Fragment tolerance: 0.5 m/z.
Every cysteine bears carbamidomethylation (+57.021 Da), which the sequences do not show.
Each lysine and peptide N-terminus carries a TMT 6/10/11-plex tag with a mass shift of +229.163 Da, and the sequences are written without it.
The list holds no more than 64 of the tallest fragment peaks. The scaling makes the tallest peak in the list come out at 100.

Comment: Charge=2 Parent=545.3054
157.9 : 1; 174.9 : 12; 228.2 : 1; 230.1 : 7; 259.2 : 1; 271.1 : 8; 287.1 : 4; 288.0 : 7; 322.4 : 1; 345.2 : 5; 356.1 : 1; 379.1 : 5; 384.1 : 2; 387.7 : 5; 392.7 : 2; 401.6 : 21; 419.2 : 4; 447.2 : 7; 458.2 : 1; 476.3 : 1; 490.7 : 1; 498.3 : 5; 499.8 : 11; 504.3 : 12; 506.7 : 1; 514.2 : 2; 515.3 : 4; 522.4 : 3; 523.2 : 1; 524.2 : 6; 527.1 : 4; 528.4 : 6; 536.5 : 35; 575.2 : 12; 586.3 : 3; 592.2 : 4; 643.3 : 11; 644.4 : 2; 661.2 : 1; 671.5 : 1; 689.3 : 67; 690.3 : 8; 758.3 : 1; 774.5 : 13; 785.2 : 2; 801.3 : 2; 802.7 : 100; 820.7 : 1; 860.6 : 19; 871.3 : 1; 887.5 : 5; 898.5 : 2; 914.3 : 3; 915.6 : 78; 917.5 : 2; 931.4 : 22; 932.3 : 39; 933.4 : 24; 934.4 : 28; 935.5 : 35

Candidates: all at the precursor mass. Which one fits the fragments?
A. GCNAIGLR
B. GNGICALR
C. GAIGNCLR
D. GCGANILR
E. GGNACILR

The answer is D, GCGANILR.

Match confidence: 0.99
Ion assignments:
mz,ion
174.9,y1
271.1,y2-NH3
287.1,b1
288.0,y2
419.2,a2
447.2,b2
498.3,y4-NH3
504.3,b3
515.3,y4
536.5,precursor-H2O²⁺
575.2,b4
586.3,y5
643.3,y6
644.4,y6 M+1
689.3,b5
690.3,b5 M+1
887.5,a7
915.6,b7